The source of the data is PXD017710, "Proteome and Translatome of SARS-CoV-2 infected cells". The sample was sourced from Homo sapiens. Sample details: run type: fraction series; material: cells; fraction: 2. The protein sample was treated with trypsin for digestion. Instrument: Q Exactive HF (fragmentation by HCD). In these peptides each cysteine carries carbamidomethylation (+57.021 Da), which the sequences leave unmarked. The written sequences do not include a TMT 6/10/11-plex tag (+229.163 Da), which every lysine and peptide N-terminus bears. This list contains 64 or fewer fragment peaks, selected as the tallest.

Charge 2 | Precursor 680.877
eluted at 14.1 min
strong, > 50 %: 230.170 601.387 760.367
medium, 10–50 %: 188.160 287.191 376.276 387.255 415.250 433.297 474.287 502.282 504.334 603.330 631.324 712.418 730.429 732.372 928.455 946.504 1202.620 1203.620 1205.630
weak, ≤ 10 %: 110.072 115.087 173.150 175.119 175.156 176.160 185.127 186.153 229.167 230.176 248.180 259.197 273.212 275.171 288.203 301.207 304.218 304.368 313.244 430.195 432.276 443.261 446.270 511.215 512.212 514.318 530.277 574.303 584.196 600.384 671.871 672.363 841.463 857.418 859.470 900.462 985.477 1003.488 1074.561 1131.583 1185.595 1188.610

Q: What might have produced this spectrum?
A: GQSEEPAGK (prob. 99%)

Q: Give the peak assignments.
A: 230.170 -> whole tag | 259.197 -> a1 | 287.191 -> b1 | 376.276 -> y1 | 387.255 -> a2 | 415.250 -> b2 | 433.297 -> y2 | 474.287 -> a3 | 502.282 -> b3 | 504.334 -> y3 | 601.387 -> y4 | 603.330 -> a4 | 631.324 -> b4 | 671.871 -> precursor-H2O²⁺ | 672.363 -> precursor-NH3²⁺ | 712.418 -> y5-H2O | 730.429 -> y5 | 732.372 -> a5 | 760.367 -> b5 | 841.463 -> y6-H2O | 857.418 -> b6 | 859.470 -> y6 | 900.462 -> a7 | 928.455 -> b7 | 946.504 -> y7 | 985.477 -> b8 | 1074.561 -> y8

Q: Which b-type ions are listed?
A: b1, b2, b3, b4, b5, b6, b7 and b8.

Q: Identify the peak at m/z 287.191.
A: The ion b1 accounts for m/z 287.191: the first residue (G), charge 1+.